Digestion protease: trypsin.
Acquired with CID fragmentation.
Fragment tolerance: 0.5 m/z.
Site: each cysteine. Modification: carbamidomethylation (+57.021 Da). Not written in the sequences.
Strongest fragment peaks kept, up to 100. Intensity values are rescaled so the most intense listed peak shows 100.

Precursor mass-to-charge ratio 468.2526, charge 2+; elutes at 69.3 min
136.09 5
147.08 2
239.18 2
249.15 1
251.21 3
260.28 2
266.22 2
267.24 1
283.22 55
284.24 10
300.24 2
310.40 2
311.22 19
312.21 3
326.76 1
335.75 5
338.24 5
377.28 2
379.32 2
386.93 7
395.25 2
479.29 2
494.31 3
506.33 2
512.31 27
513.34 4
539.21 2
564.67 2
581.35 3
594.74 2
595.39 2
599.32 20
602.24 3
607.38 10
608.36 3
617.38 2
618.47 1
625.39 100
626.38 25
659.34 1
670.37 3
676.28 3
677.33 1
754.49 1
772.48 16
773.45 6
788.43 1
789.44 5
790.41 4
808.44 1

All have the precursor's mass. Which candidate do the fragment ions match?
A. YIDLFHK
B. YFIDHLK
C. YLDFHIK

B, that is, YFIDHLK. The matched b and y ions number 7 for A, 12 for B and 10 for C.

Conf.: confident
Labelled peaks:
260.28,y2
283.22,a2
311.22,b2
379.32,y3-H2O
386.93,y6^2+
494.31,y4-H2O
512.31,y4
513.34,y4 isotope
539.21,b4
607.38,y5-H2O
625.39,y5
626.38,y5 isotope
676.28,b5
677.33,b5 isotope
772.48,y6
773.45,y6 isotope
789.44,b6